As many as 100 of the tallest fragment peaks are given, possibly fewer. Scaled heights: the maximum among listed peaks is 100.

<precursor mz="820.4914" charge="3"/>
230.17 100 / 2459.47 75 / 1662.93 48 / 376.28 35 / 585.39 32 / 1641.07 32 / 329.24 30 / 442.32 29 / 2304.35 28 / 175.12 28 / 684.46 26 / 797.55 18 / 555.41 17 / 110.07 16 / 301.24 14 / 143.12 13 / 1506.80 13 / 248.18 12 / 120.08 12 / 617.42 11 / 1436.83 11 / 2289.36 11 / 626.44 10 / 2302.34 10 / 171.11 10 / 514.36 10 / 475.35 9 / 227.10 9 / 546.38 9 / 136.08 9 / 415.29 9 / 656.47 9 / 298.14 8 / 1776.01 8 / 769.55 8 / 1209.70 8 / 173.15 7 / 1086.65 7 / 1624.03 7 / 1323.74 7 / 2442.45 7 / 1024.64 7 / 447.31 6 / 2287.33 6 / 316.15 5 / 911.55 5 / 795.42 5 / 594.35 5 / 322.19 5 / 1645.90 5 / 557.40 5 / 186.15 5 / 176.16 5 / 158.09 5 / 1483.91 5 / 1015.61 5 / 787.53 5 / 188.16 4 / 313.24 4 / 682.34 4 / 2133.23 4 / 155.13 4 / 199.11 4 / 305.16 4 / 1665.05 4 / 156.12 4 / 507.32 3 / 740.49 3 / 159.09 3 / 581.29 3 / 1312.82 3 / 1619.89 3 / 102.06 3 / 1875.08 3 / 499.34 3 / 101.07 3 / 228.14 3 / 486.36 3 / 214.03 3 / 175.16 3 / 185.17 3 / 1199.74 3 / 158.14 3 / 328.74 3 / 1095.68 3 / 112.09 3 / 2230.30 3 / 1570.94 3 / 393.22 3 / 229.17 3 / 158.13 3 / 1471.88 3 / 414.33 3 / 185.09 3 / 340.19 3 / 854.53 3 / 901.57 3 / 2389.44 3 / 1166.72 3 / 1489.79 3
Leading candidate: AVGK[TMT6plex]VIPELNGK[TMT6plex]LTGMAFR
Conf.: very high
Other contenders: nothing close
Modifications: a TMT 6/10/11-plex tag on K4 and a TMT 6/10/11-plex tag on K12 | Elemental formula: C106[13C]8H193N27[15N]2O28S | Intensity explained: 49% | Bonds covered: 14 of 18 | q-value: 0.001 | Protein match: Glyceraldehyde-3-phosphate dehydrogenase (GAPDH, P04406) | Precursor neutral mass: 2458.452 Da
Fragment matches:
102.06,immonium E
112.09,immonium R-NH3
120.08,immonium F
143.12,a2
158.09,y1-NH3
171.11,b2
175.12,y1
228.14,b3
230.17,intact tag
305.16,y2-NH3
322.19,y2
340.19,int IPE
393.22,y3
514.36,int VGK[TMT6plex]
557.40,a4
581.29,y5
585.39,b4
656.47,a5
682.34,y6
684.46,b5
769.55,a6
795.42,y7
797.55,b6
1209.70,y9
1323.74,y10
1436.83,y11
1645.90,y13-NH3
1662.93,y13
1665.05,b12
1776.01,y14
1875.08,y15
2289.36,y17
2459.47,precursor

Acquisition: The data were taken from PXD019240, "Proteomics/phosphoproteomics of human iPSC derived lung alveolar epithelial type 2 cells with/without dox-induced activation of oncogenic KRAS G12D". Biological source: Homo sapiens. Sample conditions: strain: iPSC line with NKX2-1 GFP and SFTPC tdTomato reporters; material: iPSC-derived alveolar epithelial type 2 cells; genotype: doxycycline-inducible KRAS G12D in AAVS1; extract: whole proteome; tmt mix: doxycycline vs vehicle. Proteolysis: trypsin. Instrument used: Q Exactive HF-X. Fragments with a clear isotope pattern were recalculated as singly charged ions.